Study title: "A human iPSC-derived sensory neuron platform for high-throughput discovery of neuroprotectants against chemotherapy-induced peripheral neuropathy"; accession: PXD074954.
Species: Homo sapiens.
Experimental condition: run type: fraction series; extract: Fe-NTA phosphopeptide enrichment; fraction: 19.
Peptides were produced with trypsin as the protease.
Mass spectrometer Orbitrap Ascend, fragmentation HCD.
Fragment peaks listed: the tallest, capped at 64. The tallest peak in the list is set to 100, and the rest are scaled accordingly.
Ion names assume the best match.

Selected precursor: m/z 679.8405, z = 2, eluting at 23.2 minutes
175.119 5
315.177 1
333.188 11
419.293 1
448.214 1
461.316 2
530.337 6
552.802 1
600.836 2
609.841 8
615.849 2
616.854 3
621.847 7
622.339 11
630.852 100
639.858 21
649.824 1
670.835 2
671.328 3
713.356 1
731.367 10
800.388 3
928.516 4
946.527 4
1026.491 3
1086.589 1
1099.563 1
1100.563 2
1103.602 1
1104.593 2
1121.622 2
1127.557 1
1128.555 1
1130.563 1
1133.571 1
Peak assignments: 175.119 is y1, 333.188 is y3, 448.214 is y4, 731.367 is y7, 461.316 is b1, 1026.491 is b6, 315.177 is y3-H2O, 713.356 is y7-H2O, 800.388 is y8-H3PO4, 530.337 is b2-H3PO4, 928.516 is b6-H3PO4, 1086.589 is b8-H3PO4, 630.852 is p-H3PO4²⁺, 670.835 is p-H2O²⁺, 671.328 is p-NH3²⁺
Possible peptides:
  [+304.2071]-RS[+79.9663]PSVDSAR: 0.99
Modifications: a TMTpro tag on the N-terminus and phosphorylation on S2
Elemental formula: C46[13C]7H93N16[15N]2O21P
Mass error: -0.8 ppm
Share of listed intensity explained: 67%
Bonds covered: 5 of 8
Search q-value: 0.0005
From protein: Splicing regulator ARVCF (ARVCF, O00192)
Residues: 342-350
Residues the ladder does not order: P3-V5, S7-A8